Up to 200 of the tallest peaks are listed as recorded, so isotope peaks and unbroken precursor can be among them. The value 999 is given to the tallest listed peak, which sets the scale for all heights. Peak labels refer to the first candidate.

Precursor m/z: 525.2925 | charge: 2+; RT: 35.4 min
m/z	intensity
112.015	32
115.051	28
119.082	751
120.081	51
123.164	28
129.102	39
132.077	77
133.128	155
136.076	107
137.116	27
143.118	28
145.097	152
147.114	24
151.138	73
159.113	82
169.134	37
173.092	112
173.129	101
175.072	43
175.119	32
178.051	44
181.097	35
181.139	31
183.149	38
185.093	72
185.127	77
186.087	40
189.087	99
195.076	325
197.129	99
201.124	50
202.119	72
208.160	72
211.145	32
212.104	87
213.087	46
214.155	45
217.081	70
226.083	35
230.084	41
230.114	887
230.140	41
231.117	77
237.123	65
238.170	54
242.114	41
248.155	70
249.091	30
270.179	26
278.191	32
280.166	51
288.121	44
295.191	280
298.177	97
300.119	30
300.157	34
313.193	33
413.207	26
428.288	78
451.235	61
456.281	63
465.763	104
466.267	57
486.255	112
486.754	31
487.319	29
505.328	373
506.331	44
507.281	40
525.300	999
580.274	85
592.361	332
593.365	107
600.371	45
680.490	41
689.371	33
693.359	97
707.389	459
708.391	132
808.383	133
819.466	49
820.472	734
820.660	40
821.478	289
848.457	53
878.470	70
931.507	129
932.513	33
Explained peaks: y1-18 133.128; y1 151.138; int(LS-28) 173.129; int(PL-28) 183.149; int(SP) 185.093; int(LS) 201.124; a2 202.119; y2 208.160; int(PL) 211.145; b2-18 212.104; b2-17 213.087; b2 230.114; b2 iso1 231.117; int(SPL-18) 280.166; y3 295.191; int(SPL) 298.177; int(DSP) 300.119; int(IDSP) 413.207; y9-18(2+) 465.763; y9-18(2+) iso1 466.267; y5-18 487.319; y5 505.328; y5 iso1 506.331; y6 592.361; y6 iso1 593.365; y7-18 689.371; y7 707.389; y7 iso1 708.391; y8 820.472; y8 iso1 821.478; y9-17 931.507; y9-17 iso1 932.513
Possible identities:
1) TQIDSPLSGK[Label:2H(4)] | confident
Elemental formula: C44H72[2H]4N12O17 | Theoretical neutral mass: 1048.5702 Da | Precursor mass error: +0.2 ppm | Intensity explained: 50% | Backbone bonds with an ion: 7 of 9 | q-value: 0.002 | Source protein: Vascular cell adhesion protein 1 (VCAM1, P19320) | Residues: 349-358 | Order not shown by the fragments: T1-Q2, P6-L7

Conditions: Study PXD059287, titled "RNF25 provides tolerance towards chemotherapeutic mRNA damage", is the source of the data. The sample material stems from Homo sapiens. Protease used: trypsin. Spectra were acquired by HCD fragmentation; the instrument was Q Exactive Plus.